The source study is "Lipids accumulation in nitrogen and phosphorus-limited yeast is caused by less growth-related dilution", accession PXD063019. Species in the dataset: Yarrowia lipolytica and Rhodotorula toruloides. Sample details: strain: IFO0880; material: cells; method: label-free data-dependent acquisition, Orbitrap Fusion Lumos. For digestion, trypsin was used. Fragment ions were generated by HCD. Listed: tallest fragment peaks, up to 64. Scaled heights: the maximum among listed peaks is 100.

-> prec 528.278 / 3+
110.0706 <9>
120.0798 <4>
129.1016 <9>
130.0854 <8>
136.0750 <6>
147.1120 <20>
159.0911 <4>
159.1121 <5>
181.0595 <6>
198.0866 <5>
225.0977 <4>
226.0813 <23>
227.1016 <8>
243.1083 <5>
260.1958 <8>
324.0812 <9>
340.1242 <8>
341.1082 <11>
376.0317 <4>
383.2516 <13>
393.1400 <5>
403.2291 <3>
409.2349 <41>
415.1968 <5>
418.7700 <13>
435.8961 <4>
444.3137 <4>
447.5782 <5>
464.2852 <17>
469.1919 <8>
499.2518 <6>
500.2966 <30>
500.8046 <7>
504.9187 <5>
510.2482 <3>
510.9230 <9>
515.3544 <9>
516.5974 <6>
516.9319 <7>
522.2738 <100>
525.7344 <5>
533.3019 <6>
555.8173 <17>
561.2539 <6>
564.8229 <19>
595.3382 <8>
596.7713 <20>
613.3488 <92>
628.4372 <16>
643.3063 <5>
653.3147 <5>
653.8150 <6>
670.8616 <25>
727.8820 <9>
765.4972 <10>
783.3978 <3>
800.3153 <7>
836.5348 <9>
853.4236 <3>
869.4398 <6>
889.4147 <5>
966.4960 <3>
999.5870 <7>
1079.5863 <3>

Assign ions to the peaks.
m/z 110.0706: imm(H)
m/z 129.1016: y1-H2O
m/z 130.0854: y1-NH3
m/z 136.0750: imm(Y)
m/z 147.1120: y1
m/z 225.0977: b2-H2O
m/z 226.0813: b2-NH3
m/z 227.1016: int(PE)
m/z 243.1083: b2
m/z 260.1958: y2
m/z 340.1242: b3-H2O
m/z 341.1082: b3-NH3
m/z 383.2516: y7 2+
m/z 409.2349: y11 3+
m/z 418.7700: y8 2+
m/z 444.3137: y4
m/z 447.5782: y12 3+
m/z 469.1919: b8-H2O 2+
m/z 500.2966: y9 2+
m/z 515.3544: y5
m/z 522.2738: p-H2O 3+
m/z 525.7344: b9-H2O 2+
m/z 555.8173: y10-H2O 2+
m/z 561.2539: b10-H2O 2+
m/z 564.8229: y10 2+
m/z 596.7713: b11-H2O 2+
m/z 613.3488: y11 2+
m/z 628.4372: y6
m/z 653.3147: b12-H2O 2+
m/z 653.8150: b12-H2O 2+ iso1
m/z 670.8616: y12 2+
m/z 727.8820: y13 2+
m/z 765.4972: y7
m/z 800.3153: b7-H2O
m/z 836.5348: y8
m/z 999.5870: y9

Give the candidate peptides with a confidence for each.
QNDPEYAHLAALLK, 0.99